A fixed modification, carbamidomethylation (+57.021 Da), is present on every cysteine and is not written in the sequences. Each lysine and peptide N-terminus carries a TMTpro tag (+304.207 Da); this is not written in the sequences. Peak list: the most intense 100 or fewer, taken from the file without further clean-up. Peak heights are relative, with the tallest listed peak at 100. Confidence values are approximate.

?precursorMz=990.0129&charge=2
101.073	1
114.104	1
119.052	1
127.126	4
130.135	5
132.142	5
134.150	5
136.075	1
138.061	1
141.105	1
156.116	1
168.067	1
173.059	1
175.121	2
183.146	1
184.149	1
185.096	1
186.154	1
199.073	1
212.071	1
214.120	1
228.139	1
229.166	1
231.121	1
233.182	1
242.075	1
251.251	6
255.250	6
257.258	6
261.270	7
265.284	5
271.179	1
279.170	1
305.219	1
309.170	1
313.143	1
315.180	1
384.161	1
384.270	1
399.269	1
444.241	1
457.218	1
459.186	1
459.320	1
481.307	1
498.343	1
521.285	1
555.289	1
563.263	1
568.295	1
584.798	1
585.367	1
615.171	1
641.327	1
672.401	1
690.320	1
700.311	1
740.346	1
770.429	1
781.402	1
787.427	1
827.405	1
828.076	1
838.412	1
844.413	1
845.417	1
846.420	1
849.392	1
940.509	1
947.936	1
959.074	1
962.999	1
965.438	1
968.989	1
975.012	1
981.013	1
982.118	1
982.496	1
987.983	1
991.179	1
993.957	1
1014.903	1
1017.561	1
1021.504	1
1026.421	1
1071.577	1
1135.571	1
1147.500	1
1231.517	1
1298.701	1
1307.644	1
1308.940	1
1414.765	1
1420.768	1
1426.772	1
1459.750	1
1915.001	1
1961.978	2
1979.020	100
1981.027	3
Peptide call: SECLNNIGDSSPLIR [60%]
Neutral mass: 1978.011 Da
Peak annotations:
175.121: y1
498.343: y4
585.367: y5
672.401: y6
787.427: y7
1071.577: y10
1298.701: y12
521.285: b2
1135.571: b7
1307.644: b9
271.179: y2-NH3
481.307: y4-NH3
940.509: y9-NH3
584.798: y11-NH3++
981.013: p-H2O++
1979.020: p
127.126: reporter
130.135: reporter
132.142: reporter
134.150: reporter

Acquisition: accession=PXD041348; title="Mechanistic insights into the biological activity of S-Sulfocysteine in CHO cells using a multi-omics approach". The sample under study is from Cricetulus griseus. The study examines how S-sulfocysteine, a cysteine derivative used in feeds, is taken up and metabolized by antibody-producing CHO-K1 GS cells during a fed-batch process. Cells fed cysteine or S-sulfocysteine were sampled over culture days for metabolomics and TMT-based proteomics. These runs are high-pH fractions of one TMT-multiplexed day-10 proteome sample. Conditions of this sample: run type: fraction series; strain: CHO-K1 GS; material: cells; extract: tryptic peptides, high pH reversed-phase fraction; fraction: fraction 2. Proteolytic enzyme: trypsin. Recorded on timsTOF Pro.